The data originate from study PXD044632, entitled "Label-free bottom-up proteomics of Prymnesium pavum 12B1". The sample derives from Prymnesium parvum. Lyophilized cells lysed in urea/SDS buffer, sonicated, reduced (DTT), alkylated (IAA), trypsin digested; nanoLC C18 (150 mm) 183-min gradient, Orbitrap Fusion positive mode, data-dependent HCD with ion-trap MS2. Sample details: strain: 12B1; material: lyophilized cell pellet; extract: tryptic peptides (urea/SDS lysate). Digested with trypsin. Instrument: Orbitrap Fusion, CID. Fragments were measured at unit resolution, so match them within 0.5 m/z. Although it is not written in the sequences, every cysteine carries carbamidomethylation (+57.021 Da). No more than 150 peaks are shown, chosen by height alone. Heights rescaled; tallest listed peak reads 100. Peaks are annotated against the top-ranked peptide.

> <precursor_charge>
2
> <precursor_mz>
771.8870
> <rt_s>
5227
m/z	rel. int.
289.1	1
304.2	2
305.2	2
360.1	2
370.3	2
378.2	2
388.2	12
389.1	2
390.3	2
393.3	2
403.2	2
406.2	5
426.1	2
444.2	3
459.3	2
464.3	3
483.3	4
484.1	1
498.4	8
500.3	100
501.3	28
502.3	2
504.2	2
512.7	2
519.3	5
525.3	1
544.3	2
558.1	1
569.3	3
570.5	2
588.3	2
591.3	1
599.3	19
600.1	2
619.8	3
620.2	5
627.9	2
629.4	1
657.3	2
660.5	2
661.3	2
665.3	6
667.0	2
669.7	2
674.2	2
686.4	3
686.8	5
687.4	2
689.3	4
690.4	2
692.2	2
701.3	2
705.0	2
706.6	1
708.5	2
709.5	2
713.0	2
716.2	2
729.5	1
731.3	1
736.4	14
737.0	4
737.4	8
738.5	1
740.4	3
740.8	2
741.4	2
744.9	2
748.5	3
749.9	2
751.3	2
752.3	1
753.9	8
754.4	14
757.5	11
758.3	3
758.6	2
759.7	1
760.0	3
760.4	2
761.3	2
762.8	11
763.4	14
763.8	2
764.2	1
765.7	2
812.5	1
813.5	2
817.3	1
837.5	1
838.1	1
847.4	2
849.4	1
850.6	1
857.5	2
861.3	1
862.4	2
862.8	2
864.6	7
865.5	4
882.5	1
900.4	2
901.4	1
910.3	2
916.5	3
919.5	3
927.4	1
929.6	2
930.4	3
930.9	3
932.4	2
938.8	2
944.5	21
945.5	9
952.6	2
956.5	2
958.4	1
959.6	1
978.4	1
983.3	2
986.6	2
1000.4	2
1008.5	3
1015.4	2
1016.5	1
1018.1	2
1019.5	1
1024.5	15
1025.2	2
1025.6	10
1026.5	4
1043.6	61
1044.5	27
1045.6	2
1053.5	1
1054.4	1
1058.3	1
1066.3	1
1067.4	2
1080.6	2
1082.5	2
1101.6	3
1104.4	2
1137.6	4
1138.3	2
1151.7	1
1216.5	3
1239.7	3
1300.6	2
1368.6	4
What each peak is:
| m/z | ion |
|---|---|
| 304.2 | y2 |
| 500.3 | y4 |
| 599.3 | y5 |
| 736.4 | y6 |
| 864.6 | y7 |
| 1024.5 | y8 |
| 1137.6 | y9 |
| 569.3 | y9²⁺ |
| 619.8 | y10²⁺ |
| 305.2 | b2 |
| 406.2 | b3 |
| 519.3 | b4 |
| 944.5 | b7 |
| 1043.6 | b8 |
| 1239.7 | b10 |
| 1368.6 | b11 |
| 483.3 | y4-NH3 |
| 388.2 | b3-H2O |
| 916.5 | a7 |
| 762.8 | prec-H2O²⁺ |
| 389.1 | b3-H2O iso1 |
| 484.1 | y4-NH3 iso1 |
| 600.1 | y5 iso1 |
| 865.5 | y7 iso1 |
| 945.5 | b7 iso1 |
| 1044.5 | b8 iso1 |
Candidate peptides:
1. (fo)-LYTLCQHVPVER [0.85]
Modifications: formylation on the N-terminus
Theoretical neutral mass: 1541.7660 Da
Matched intensity: 51%
Taxon: Prymnesium parvum